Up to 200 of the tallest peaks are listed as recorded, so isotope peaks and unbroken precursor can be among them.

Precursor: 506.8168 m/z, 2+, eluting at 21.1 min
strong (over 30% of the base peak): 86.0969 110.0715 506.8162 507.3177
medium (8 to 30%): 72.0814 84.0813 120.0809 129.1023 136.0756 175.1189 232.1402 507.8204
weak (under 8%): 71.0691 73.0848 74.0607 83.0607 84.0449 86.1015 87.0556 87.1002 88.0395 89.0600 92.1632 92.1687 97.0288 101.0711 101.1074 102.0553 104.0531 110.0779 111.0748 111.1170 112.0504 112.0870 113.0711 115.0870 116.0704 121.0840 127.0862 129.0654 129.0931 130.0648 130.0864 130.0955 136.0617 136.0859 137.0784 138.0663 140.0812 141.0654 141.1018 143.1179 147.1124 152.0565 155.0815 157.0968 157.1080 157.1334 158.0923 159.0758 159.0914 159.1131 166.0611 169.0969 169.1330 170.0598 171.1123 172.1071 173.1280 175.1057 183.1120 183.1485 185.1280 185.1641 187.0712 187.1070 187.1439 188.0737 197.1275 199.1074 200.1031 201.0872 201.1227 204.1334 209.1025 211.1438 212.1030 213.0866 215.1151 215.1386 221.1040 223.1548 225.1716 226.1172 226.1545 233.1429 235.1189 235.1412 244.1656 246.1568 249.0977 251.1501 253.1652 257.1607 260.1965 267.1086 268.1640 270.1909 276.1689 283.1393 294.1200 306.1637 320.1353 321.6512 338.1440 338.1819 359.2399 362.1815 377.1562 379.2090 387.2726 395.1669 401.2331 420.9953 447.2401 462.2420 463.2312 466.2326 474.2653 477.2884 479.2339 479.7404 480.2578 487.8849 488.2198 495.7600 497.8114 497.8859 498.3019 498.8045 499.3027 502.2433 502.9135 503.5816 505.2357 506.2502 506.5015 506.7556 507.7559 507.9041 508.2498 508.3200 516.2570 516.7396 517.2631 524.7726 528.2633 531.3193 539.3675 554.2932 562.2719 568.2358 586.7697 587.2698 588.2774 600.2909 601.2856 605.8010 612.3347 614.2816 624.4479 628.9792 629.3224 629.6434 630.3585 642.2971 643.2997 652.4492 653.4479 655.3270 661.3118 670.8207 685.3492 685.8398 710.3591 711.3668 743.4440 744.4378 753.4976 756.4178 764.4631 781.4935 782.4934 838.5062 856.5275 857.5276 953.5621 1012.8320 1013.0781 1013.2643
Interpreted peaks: 72.08 [immonium V]; 73.08 [immonium V isotope]; 84.04 [immonium E-18]; 86.10 [immonium L/I]; 87.10 [immonium L/I isotope]; 102.06 [immonium E]; 112.09 [immonium R-17]; 157.11 [y1-18]; 158.09 [y1-17]; 175.12 [y1]; 215.12 [y2-17]; 232.14 [y2]; 233.14 [y2 isotope]; 253.17 [b2-17]; 270.19 [b2]; 474.27 [y4]; 497.81 [parent-18^2]; 498.30 [parent-17^2]; 498.80 [parent-17^2 isotope]; 499.30 [parent-17^2 2nd isotope]; 506.82 [parent^2]; 507.32 [parent^2 isotope]; 507.82 [parent^2 2nd isotope]; 508.32 [parent^2 3rd isotope]; 539.37 [b5]; 630.36 [y6]; 652.45 [b6]; 653.45 [b6 isotope]; 743.44 [y7]; 753.50 [a7]; 764.46 [b7-17]; 781.49 [b7]; 782.49 [b7 isotope]; 838.51 [b8]; 856.53 [y8]; 857.53 [y8 isotope]
Best hit: RLLGVLEGR
Chance of being right: 0.99
Mods: none | Molecular formula: C44H81N15O12 | Intensity explained: 50% | Backbone bonds with an ion: 7 of 8 | From protein: Glutathione S-transferase (CCNA_01376, A0A0H3C976) | Protein positions: 159-167 | Taxon: Caulobacter vibrioides | Measured neutral mass: 1011.619 Da | Stretches of unproven order: G4-V5

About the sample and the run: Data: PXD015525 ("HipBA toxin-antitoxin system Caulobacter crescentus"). Sample: Caulobacter vibrioides NA1000. Cells lysed by pressure disruption, TCA/acetone protein precipitation, Lys-C/trypsin digestion, SCX fractionation, Fe-IMAC phosphopeptide enrichment; nano-LC C18 reversed phase, Q Exactive data-dependent MS/MS, positive mode. Experimental condition: strain: NA1000; material: cells; genotype: wild type; time: exponential phase; medium: PYE; extract: SCX fraction, IMAC phosphopeptide enrichment. The digesting enzyme was trypsin. Instrument: Q Exactive (fragmentation by HCD).